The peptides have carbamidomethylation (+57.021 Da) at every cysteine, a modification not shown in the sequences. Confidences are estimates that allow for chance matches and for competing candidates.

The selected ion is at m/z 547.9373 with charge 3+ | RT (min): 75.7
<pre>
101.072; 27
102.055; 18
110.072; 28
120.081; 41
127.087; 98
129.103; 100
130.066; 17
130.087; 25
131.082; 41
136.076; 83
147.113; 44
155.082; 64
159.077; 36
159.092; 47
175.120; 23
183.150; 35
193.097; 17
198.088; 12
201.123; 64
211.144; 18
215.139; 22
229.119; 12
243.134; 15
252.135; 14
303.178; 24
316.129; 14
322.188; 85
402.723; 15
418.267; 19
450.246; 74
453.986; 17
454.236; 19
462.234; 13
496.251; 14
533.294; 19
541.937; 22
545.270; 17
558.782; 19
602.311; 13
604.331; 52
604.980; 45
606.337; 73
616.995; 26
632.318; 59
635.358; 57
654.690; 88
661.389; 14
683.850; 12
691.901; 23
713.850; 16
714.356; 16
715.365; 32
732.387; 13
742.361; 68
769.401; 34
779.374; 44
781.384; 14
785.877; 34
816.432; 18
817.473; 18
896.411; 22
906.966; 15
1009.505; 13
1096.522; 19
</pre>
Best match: ASGYFSRPWQWEK (prob. 90%)
Chemical formula: C78H104N20O20
Precursor error: +10.0 ppm
Share of listed intensity explained: 33%
Backbone bonds with an ion: 7 of 12
Order not fixed by the main ion series: S6-Q10, W11-E12
Explained peaks:
  147.11 y1
  462.23 y3
  558.78 y8++
  632.32 y9++
  713.85 y10++
  742.36 y11++
  785.88 y12++
  159.08 b2
  129.10 y1-H2O
  130.09 y1-NH3
  198.09 b3-H2O
  131.08 a2
  101.07 imm Q
  102.06 imm E
  120.08 imm F
  136.08 imm Y
  159.09 imm W
  714.36 y10++ iso1

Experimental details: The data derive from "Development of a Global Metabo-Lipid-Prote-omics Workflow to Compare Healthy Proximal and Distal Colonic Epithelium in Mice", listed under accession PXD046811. Organism: Mus musculus. Recorded for this sample: genotype: wild type; health: healthy. Digestion: trypsin. Precursors were fragmented using HCD; instrument: Q Exactive HF-X.